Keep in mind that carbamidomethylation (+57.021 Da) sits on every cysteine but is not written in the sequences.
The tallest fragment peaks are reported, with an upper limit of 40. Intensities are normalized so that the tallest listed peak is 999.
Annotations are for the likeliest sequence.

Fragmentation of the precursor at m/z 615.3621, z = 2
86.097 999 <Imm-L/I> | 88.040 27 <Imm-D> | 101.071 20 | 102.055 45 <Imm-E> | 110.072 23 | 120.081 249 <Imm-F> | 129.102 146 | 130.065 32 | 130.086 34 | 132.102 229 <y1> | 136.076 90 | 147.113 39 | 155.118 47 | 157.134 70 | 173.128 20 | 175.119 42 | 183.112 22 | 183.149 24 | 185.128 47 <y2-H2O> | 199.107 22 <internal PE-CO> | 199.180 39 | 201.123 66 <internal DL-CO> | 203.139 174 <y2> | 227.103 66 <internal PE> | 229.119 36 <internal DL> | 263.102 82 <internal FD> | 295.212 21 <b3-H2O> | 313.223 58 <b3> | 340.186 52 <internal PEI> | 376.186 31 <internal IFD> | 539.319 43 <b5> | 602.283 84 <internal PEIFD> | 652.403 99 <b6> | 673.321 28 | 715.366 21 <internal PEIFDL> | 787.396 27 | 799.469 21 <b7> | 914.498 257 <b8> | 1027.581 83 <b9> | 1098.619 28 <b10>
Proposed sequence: KLAPEIFDLAL
Probability: 0.99
Mods: none | Calculated monoisotopic mass: 1228.7067 Da | Mass error: +2.4 ppm | Bond coverage: 7 of 10 | Source protein: Pyruvate carboxyltransferase (Cthe_3157, A3DK73)

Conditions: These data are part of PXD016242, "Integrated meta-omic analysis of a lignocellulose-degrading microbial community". Conditions of this sample: organism: SEM1b microbial consortium (Ruminiclostridium thermocellum, Coprothermobacter proteolyticus, Methanothermobacter thermautotrophicus and others); material: cells from culture; medium: spruce cellulose medium; time: 23 h. The enzyme used for digestion was trypsin. Fragmentation was carried out by HCD, with Q Exactive as the instrument.